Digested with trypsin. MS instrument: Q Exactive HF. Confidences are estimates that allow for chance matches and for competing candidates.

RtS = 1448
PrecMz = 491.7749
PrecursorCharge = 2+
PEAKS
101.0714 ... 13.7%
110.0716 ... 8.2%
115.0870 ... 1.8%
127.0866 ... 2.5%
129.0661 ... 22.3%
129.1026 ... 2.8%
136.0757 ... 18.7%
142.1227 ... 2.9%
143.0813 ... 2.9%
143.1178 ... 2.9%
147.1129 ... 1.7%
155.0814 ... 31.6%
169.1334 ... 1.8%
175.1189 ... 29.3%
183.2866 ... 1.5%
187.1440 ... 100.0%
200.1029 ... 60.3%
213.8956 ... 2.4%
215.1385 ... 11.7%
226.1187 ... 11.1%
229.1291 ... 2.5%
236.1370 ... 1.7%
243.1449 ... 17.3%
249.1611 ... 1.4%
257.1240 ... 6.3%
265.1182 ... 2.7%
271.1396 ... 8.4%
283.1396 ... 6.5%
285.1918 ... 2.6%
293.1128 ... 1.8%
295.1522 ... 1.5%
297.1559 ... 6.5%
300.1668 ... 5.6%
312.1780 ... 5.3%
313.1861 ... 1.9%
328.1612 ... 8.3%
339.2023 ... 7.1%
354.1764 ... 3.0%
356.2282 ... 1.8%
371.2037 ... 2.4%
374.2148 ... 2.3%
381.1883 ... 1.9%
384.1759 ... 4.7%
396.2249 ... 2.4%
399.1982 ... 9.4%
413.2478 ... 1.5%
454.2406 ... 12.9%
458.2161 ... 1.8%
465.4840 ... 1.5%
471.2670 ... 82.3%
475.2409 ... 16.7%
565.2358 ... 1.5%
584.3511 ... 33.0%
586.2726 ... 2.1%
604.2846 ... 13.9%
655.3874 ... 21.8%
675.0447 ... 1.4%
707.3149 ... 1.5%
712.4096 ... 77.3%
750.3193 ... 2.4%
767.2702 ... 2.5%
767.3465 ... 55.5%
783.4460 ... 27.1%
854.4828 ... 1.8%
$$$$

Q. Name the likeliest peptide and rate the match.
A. AGAAGALPAQR
Est. probability: 99%

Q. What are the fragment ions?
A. 175.1189 y1+, 374.2148 y3+, 471.2670 y4+, 584.3511 y5+, 655.3874 y6+, 712.4096 y7+, 783.4460 y8+, 854.4828 y9+, 129.0661 b2+, 200.1029 b3+, 271.1396 b4+, 328.1612 b5+, 399.1982 b6+, 454.2406 y4-NH3+, 381.1883 b6-H2O+, 101.0714 a2+, 243.1449 a4+, 300.1668 a5+, 371.2037 a6+, 115.0870 int. AA-CO, 143.0813 int. AA, 257.1240 int. GAAG, 297.1559 int. PAQ, 313.1861 int. AGAL, 339.2023 int. GALP

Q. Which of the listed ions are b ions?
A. b2, b3, b4, b5 and b6.

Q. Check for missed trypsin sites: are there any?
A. None were missed.

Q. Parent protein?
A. Neurexophilin-4 (NXPH4, O95158), residues 80 to 90.

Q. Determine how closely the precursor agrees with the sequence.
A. Theoretical m/z 491.7751; mass error -0.3 ppm.